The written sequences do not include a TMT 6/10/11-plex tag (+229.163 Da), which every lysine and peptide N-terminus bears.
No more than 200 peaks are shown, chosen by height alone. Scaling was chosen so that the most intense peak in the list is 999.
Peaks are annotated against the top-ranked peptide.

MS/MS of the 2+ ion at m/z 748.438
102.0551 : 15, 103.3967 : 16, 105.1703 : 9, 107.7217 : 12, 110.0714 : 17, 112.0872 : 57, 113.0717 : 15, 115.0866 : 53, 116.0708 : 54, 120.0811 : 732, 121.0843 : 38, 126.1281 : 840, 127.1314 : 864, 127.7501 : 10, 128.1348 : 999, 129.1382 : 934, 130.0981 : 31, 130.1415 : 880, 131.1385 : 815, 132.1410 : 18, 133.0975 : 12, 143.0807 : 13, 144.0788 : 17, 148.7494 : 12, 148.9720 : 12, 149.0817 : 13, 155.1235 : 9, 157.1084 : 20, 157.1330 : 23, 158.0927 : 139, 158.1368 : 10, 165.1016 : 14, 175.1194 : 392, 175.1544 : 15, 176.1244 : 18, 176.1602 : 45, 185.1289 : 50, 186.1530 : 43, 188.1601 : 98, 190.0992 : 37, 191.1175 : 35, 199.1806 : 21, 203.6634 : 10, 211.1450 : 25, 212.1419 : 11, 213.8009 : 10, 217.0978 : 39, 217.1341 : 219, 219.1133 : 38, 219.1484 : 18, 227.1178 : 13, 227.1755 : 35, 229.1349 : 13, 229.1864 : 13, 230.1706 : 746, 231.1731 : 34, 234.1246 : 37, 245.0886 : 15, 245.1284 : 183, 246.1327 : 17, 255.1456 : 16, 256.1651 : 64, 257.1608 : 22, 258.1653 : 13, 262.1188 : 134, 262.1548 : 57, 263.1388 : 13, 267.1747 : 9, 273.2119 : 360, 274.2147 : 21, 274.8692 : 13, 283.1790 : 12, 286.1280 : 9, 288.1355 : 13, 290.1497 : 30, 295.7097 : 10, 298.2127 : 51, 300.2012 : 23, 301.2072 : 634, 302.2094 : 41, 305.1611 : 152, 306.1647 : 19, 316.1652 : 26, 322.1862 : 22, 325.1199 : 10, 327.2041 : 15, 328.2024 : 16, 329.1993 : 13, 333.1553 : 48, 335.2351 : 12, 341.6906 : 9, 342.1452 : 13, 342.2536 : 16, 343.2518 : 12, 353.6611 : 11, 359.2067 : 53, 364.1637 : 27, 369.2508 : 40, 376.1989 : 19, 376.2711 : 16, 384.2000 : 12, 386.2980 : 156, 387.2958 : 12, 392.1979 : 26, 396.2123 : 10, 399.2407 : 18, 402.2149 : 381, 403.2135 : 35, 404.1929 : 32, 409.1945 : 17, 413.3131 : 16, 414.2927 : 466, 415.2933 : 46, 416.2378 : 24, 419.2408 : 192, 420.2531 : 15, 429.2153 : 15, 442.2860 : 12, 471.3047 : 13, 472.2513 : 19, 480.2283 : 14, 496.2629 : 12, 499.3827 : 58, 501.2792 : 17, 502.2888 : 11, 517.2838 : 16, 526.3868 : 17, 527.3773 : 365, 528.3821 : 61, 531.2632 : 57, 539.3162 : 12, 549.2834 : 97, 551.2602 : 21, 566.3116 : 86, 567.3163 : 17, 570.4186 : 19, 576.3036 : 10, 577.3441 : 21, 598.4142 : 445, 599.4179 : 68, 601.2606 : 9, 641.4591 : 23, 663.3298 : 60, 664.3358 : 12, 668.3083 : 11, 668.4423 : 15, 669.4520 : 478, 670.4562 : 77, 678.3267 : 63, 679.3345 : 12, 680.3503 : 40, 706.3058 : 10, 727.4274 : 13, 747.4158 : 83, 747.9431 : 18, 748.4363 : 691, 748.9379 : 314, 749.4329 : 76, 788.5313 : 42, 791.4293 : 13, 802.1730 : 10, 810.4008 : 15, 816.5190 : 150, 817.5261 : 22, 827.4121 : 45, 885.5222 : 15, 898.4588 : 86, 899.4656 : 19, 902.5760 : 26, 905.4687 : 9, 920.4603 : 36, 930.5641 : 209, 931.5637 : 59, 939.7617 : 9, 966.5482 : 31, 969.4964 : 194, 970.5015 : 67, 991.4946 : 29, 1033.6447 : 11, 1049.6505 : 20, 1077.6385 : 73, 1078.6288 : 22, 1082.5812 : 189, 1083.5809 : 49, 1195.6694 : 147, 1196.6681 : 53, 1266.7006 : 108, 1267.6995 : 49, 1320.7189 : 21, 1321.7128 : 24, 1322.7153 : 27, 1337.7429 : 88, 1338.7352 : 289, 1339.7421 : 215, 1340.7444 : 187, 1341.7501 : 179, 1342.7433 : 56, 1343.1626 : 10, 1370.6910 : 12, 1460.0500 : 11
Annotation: [(175.1194, "y1 +R"), (322.1862, "y2 +F"), (419.2408, "y3 +P"), (566.3116, "y4 +F"), (680.3503, "y5 +N"), (898.4588, "y7 +AF"), (969.4964, "y8 +A"), (1082.5812, "y9 +L"), (1195.6694, "y10 +L"), (301.2072, "b1 +A"), (414.2927, "b2 +L"), (527.3773, "b3 +L"), (598.4142, "b4 +A"), (669.4520, "b5 +A"), (816.5190, "b6 +F"), (930.5641, "b7 +N"), (1077.6385, "b8 +F"), (157.1084, "y1-H2O"), (158.0927, "y1-NH3"), (305.1611, "y2-NH3"), (402.2149, "y3-NH3"), (549.2834, "y4-NH3"), (663.3298, "y5-NH3"), (810.4008, "y6-NH3"), (273.2119, "a1"), (386.2980, "a2"), (499.3827, "a3"), (570.4186, "a4"), (641.4591, "a5"), (748.4363, "precursor^2"), (115.0866, "int AA-CO"), (143.0807, "int AA"), (157.1330, "int LA-CO"), (185.1289, "int LA"), (191.1175, "int AF-CO"), (199.1806, "int LL-CO"), (217.1341, "int FP-CO"), (219.1133, "int AF"), (227.1755, "int LL"), (234.1246, "int FN-CO"), (245.1284, "int FP"), (256.1651, "int LAA"), (262.1188, "int FN"), (290.1497, "int AAF"), (298.2127, "int LLA"), (333.1553, "int AFN"), (369.2508, "int LLAA"), (392.1979, "int FPF"), (404.1929, "int AAFN"), (480.2283, "int AFNF"), (112.0872, "immonium R-NH3"), (120.0811, "immonium F"), (230.1706, "whole tag"), (126.1281, "reporter"), (127.1314, "reporter"), (128.1348, "reporter"), (129.1382, "reporter"), (130.1415, "reporter"), (131.1385, "reporter"), (121.0843, "immonium F M+1"), (132.1410, "reporter M+1"), (176.1244, "y1 M+1"), (231.1731, "whole tag M+1"), (246.1327, "int FP M+1"), (274.2147, "a1 M+1"), (302.2094, "b1 M+1"), (306.1647, "y2-NH3 M+1"), (415.2933, "b2 M+1"), (528.3821, "b3 M+1"), (567.3163, "y4 M+1"), (599.4179, "b4 M+1"), (664.3358, "y5-NH3 M+1"), (670.4562, "b5 M+1"), (748.9379, "precursor^2 M+1"), (749.4329, "precursor^2 M+2"), (817.5261, "b6 M+1"), (899.4656, "y7 M+1"), (931.5637, "b7 M+1"), (970.5015, "y8 M+1"), (1083.5809, "y9 M+1"), (1196.6681, "y10 M+1")]
Suggested sequence: ALLAAFNFPFR
Posterior probability: 99%
Modified residues: only the fixed ones
Theoretical neutral mass: 1494.8550 Da
Bond coverage: 10 of 10
Order not shown by the fragments: none

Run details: Cleavage enzyme: trypsin. Acquired with HCD fragmentation.